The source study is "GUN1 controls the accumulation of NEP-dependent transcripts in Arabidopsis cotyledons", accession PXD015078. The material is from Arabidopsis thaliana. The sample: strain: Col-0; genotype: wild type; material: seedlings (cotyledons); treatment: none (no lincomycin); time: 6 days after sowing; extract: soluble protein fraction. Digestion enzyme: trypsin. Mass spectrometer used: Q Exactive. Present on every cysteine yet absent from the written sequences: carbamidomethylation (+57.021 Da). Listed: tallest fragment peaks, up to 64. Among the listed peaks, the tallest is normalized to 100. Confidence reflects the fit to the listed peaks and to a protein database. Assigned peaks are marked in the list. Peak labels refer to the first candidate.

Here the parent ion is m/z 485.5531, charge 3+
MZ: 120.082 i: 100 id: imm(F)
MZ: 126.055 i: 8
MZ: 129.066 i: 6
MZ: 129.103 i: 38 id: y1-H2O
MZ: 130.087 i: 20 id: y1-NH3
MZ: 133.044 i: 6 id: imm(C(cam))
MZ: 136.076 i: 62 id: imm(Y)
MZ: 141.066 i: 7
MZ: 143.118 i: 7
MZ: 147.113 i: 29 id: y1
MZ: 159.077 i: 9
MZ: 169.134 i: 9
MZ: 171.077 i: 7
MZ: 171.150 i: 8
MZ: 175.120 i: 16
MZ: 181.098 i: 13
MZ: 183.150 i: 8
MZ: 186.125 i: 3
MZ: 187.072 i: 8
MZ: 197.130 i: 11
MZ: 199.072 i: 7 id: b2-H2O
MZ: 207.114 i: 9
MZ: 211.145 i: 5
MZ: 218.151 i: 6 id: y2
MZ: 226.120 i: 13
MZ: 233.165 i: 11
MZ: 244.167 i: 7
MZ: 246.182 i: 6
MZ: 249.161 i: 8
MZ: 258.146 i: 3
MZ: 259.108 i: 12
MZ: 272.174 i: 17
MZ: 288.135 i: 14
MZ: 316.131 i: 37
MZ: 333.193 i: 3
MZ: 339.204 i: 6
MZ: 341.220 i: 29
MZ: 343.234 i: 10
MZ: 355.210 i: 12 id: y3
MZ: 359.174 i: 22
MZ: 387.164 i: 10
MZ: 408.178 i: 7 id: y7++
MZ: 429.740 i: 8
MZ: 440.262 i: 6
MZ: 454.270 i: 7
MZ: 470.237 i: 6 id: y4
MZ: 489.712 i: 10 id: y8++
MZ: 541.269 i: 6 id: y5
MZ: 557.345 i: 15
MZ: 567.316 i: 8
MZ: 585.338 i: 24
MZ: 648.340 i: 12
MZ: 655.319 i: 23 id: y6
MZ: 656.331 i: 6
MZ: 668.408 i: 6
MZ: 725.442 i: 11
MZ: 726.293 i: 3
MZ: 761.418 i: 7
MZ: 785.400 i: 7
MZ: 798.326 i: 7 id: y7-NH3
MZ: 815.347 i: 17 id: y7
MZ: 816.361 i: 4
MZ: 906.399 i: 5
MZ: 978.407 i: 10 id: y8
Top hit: ESFIYCNADHAK
Confidence in the match: 0.99
Precursor mass error: +5.4 ppm
Bonds covered: 8 of 11
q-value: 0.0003